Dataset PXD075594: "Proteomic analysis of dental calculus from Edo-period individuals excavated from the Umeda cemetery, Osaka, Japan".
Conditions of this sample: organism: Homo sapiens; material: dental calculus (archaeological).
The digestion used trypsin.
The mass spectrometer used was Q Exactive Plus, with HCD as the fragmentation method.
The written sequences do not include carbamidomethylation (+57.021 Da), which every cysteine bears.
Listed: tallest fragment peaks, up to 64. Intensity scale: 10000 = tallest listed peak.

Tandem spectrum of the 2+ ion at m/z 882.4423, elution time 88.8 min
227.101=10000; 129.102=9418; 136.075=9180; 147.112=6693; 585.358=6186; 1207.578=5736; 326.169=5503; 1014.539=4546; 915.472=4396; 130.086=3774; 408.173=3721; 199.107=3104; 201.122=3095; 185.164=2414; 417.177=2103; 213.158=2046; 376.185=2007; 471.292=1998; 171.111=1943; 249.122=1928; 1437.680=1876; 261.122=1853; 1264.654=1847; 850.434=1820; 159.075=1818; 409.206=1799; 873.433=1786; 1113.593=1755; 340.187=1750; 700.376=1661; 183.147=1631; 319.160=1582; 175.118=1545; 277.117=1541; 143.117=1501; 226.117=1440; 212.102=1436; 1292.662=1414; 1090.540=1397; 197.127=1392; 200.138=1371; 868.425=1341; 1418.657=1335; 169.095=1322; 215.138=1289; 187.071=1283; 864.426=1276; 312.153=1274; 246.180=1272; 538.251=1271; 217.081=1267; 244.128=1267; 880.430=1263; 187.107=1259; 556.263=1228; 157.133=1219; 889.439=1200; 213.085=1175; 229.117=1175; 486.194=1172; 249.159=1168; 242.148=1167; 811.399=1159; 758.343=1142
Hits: {"EFGTSEVVSQDPLEVK": "very high"}
Modified residues: none
Calculated mass: 1762.8625 Da
Mass error: +4.3 ppm
Intensity explained: 36%
Bonds covered: 8 of 15
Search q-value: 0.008
Measured neutral mass: 1762.870 Da
Order not shown by the fragments: E1-F2, G3-E6, S9-Q10, P12-E14
Labelled peaks:
147.112,y_1
246.180,y_2
585.358,y_5
700.376,y_6
915.472,y_8
1014.539,y_9
1113.593,y_10
277.117,b_2
129.102,y_1-H2O
130.086,y_1-NH3
417.177,b_4-H2O
249.122,a_2
873.433,precursor-H2O 2+
326.169,internal-DPL
340.187,internal-PLE